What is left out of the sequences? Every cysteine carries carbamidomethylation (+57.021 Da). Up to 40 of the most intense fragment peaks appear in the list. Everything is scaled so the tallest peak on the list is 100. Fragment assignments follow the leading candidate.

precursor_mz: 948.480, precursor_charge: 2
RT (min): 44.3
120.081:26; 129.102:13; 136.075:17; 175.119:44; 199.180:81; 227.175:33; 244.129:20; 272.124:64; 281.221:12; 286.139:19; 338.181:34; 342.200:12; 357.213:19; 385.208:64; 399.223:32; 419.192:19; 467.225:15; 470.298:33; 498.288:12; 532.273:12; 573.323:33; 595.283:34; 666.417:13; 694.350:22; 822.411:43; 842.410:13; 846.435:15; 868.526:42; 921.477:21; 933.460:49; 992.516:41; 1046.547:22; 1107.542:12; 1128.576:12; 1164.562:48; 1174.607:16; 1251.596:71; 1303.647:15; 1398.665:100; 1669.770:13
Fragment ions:
175.119 y1 +R
338.181 y2 +Y
467.225 y3 +E
595.283 y4 +Q
694.350 y5 +V
822.411 y6 +Q
921.477 y7 +V
992.516 y8 +A
1107.542 y9 +D
1164.562 y10 +G
1251.596 y11 +S
1398.665 y12 +F
1669.770 y15 +DGV
227.175 b2 +II
342.200 b3 +D
399.223 b4 +G
498.288 b5 +V
199.180 a2
470.298 a5
272.124 internal-DGV
286.139 internal-IDG
385.208 internal-IDGV
419.192 internal-DGVF
120.081 Imm-F
136.075 Imm-Y
Candidate peptides:
* IIDGVFSGDAVQVQEYR (prob. 0.99)
Mods: none
Molecular formula: C84H130N22O28
Matched intensity: 75%
Backbone bonds with an ion: 15 of 16
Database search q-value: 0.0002
Taxon: Homo sapiens
Measured neutral mass: 1894.945 Da

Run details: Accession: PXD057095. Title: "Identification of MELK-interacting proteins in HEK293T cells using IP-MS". Biological source: Homo sapiens. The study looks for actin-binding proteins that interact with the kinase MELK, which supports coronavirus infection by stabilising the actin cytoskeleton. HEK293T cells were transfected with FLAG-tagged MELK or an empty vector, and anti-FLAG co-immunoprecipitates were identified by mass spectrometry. The sample: strain: HEK293T; material: cell lysate; extract: anti-FLAG immunoprecipitate, 3×FLAG peptide eluate; time: 48 h after transfection. Proteins were subjected to digestion with trypsin. Acquisition: HCD on Q Exactive HF.